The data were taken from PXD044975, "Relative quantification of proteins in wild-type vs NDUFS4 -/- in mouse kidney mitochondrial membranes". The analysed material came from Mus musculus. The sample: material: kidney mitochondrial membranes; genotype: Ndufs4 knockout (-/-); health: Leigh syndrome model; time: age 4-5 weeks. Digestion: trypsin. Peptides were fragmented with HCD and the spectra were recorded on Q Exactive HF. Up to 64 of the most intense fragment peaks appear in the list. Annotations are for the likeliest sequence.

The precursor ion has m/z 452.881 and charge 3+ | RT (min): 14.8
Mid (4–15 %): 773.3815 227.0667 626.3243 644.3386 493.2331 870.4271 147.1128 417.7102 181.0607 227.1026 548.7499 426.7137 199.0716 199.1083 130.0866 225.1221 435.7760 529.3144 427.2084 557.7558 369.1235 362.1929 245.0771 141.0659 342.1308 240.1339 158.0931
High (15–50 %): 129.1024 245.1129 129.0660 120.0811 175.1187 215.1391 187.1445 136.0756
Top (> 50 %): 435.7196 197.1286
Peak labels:
  215.1391 a2
  225.1221 b2-18
  227.0667 int ED-18
  227.1026 y2-18
  245.0771 int ED
  245.1129 y2
  342.1308 int EDP
  426.7137 y7-18^2
  427.2084 y7-17^2
  435.7196 y7^2
  493.2331 y8^2
  529.3144 y4
  548.7499 y9-18^2
  557.7558 y9^2
  626.3243 y5-18
  644.3386 y5
  773.3815 y6
  870.4271 y7
Ranking: {"EIEDPEDRKPE": "99%"}
Modifications: none; Molecular formula: C56H89N15O24; Monoisotopic mass: 1355.6205 Da; Matched intensity: 48%; Bond coverage: 7 of 10; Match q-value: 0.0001; Protein match: Calnexin (Canx, P35564); Observed mass: 1355.621 Da; Order taken from the database: E1-I2, R8-K9, P10-E11